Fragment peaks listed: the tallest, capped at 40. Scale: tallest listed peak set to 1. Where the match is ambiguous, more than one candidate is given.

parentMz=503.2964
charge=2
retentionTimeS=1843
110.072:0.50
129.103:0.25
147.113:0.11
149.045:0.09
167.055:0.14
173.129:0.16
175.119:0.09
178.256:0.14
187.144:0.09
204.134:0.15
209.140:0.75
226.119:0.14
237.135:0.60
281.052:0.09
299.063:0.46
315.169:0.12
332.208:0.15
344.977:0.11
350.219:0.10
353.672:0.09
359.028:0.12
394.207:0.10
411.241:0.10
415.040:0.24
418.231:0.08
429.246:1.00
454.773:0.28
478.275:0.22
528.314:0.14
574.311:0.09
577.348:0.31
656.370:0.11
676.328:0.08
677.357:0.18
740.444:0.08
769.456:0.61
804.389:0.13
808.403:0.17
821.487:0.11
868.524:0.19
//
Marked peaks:
110.07 imm H
129.10 y1-H2O
147.11 y1
204.13 y2
209.14 a2
226.12 int PQ
237.14 b2
315.17 y3-NH3
332.21 b3-H2O
350.22 b3
429.25 y4
478.28 b4
528.31 y5
577.35 b5
656.37 y6
769.46 y7
868.52 y8
Potential peptides: {"HVIQVPQGK": 0.99}
Mods: none | Formula: C45H76N14O12 | Calculated mass: 1004.5767 Da | Mass error: +1.5 ppm | Order not shown by the fragments: P6-Q7

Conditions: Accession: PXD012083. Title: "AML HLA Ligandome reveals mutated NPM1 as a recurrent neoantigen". The sample under study is from Homo sapiens. Sample conditions: clinical group: acute myeloid leukemia; extract: HLA-bound peptides (immunoprecipitation). No protease was used to prepare these peptides. Ion dissociation was performed by HCD.